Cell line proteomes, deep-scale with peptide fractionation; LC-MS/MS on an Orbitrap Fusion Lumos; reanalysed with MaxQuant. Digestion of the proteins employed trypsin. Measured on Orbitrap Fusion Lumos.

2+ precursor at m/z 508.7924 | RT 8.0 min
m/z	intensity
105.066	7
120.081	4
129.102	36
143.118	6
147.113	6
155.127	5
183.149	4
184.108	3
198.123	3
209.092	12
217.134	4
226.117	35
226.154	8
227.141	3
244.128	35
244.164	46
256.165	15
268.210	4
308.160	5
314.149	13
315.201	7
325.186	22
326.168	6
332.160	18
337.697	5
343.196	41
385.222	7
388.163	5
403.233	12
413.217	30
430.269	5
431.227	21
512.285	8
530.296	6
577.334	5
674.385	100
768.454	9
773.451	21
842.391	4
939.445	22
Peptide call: DKVPFSVPK (0.99)
Modifications: none; Monoisotopic mass: 1015.5702 Da; Mass error: +0.0 ppm; Explained intensity: 72%; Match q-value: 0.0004; Order not shown by the fragments: D1-K2, S6-V7
What each peak is: 120.081 -> imm F, 129.102 -> y1-H2O, 147.113 -> y1, 226.117 -> b2-H2O, 226.154 -> y2-H2O, 227.141 -> y2-NH3, 244.128 -> b2, 244.164 -> y2, 314.149 -> int PFS-H2O, 315.201 -> a3, 325.186 -> b3-H2O, 326.168 -> b3-NH3, 332.160 -> int PFS, 337.697 -> y6²⁺, 343.196 -> b3, 430.269 -> y4, 431.227 -> int VPFS, 577.334 -> y5, 674.385 -> y6, 773.451 -> y7